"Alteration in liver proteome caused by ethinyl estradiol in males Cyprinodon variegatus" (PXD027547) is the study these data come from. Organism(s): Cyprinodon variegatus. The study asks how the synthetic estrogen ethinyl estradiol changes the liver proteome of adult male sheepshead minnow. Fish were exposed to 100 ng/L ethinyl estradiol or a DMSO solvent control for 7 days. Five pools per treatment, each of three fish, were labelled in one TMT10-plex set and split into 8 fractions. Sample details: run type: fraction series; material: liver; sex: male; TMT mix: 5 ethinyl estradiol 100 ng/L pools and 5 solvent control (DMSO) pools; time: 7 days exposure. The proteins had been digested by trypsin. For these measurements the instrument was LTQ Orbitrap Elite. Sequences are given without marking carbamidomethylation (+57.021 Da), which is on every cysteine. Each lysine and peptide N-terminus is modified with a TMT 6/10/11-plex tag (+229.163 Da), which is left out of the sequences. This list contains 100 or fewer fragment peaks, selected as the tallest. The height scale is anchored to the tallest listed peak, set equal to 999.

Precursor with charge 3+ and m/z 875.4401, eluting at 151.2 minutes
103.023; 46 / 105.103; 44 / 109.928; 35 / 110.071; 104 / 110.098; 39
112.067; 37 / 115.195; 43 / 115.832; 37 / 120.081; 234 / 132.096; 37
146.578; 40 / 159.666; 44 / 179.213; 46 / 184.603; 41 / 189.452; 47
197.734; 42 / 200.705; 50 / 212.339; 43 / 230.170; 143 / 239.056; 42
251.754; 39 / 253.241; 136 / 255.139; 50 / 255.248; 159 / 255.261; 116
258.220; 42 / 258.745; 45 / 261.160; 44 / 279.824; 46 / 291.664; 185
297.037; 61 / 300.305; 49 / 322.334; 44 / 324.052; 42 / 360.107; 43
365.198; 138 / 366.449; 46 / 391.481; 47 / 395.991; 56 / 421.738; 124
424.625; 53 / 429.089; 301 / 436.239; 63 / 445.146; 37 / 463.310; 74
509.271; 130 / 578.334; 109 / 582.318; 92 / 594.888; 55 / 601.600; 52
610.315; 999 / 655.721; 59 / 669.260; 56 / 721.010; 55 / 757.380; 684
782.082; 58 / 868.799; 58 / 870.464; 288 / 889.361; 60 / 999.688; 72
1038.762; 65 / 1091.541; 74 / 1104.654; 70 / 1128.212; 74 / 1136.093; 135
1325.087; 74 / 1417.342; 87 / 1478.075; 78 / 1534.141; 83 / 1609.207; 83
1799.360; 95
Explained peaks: 463.31 is y2 | 578.33 is y3 | 610.32 is b4 | 757.38 is b5 | 870.46 is b6 | 509.27 is b7 2+ | 582.32 is a4 | 110.07 is imm(H) | 120.08 is imm(F) | 230.17 is tag ion
Peptide matches: {"AN[Deamidated]GHFLFVASEDDLNWDSK": "tentative, 60%"}